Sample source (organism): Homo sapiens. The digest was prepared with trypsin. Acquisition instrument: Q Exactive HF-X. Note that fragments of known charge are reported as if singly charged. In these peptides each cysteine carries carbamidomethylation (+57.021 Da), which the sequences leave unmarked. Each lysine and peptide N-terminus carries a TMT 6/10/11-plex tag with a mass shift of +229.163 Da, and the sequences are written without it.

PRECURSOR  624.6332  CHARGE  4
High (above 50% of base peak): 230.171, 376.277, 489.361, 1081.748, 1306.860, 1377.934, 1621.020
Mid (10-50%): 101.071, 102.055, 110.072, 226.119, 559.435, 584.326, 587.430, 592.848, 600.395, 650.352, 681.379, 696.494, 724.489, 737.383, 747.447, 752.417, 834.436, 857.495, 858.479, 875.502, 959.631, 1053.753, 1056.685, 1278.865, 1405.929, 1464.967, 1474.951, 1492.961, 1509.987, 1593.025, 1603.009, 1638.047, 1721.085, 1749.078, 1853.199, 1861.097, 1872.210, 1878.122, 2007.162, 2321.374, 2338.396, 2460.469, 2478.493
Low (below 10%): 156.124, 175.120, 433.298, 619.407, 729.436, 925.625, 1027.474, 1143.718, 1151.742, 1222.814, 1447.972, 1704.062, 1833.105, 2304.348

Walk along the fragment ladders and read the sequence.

Charge 4+ and m/z 624.6332 put the neutral mass of the precursor at 2494.504 Da.

The y ions, taken from the C-terminus, build up from water plus a proton (19.018):
y1 376.277: +357.259 = K(+229.16)
y2 489.361: +113.084 = L/I
y4 747.447: +258.086 = possibly E + E
y5 875.502: +128.055 = Q
Subtracting the last y ion from MH+: 1620.01 = a stretch that the mass alone does not identify

Beginning at a proton (1.007), read the b ions from the N-terminus:
b1 587.430: +586.423 = K(+229.16) with the terminal +229.16
b2 724.489: +137.059 = H
b3 1081.748: +357.259 = K(+229.16)
b5 1306.860: +225.112 = perhaps P + Q (order unknown)
b6 1405.929: +99.069 = V
b7 1492.961: +87.032 = S
b8 1621.020: +128.059 = Q
b9 1749.078: +128.058 = Q
b10 1878.122: +129.044 = E
b11 2007.162: +129.040 = E
What remains between the final b ion and the whole peptide (MH+, less water)? 470.34 = perhaps K(+229.16) + L/I (order unknown)

Together the steps give KHK<gap 225.112>VSQQEELK, with each open stretch written as its mass. Any L could be I.

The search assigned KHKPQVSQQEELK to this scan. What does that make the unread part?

225.112: PQ, 225.111 by calculation
The whole peptide comes to 2494.504 Da, against 2494.504 measured.

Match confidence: 0.99
Annotation: 230.171 intact tag, 376.277 y1, 1306.860 b5, 1081.748 b3, 1621.020 b8, 1377.934 a6, 489.361 y2, 1405.929 b6, 1492.961 b7, 1593.025 a8, 1749.078 b9, 1474.951 b7-18, 1278.865 a5, 747.447 y4, 1053.753 a3, 1721.085 a9, 1878.122 b10, 1603.009 b8-18, 101.071 Imm-Q, 587.430 b1, 858.479 y5-17, 102.055 Imm-E, 559.435 a1, 226.119 PQ internal, 875.502 y5, 696.494 a2, 600.395 y3-18, 2007.162 b11, 1861.097 b10-17, 857.495 y5-18, 724.489 b2, 1464.967 a7, 110.072 Imm-H, 729.436 y4-18